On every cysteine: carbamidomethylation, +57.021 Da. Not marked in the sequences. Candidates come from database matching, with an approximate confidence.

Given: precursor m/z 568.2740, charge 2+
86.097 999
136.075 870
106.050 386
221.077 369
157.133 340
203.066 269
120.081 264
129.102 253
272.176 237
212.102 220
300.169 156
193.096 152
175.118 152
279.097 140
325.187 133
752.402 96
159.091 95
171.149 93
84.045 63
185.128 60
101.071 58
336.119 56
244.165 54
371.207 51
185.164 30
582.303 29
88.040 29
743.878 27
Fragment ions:
  106.050 y1 +S
  221.077 y2 +D
  300.169 b2 +WL
  371.207 b3 +A
  582.303 b5 +PN
  752.402 b7 +LG
  88.040 y1-H2O
  203.066 y2-H2O
  272.176 a2
  157.133 internal LA-CO
  185.128 internal LA
  212.102 internal PN
  279.097 internal YD
  325.187 internal PNL
  336.119 internal GYD
  86.097 imm. L/I
  136.075 imm. Y
  159.091 imm. W
Ranking: {"WLAPNLGYDS": "99%"}
Molecular formula: C53H74N12O16; Calculated mass: 1134.5346 Da; Mass error: -1.0 ppm; Source protein: Methionine synthase (metH, Q88KB5); Residues: 1226-1235

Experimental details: Organism of origin: Pseudomonas putida KT2440. Sample details: strain: PaW85 (KT2440 isogenic); material: whole cells; genotype: rluA deletion; medium: M9 glucose + casamino acids; time: mid-log phase. For digestion, trypsin was used. Acquisition was done on LTQ Orbitrap XL.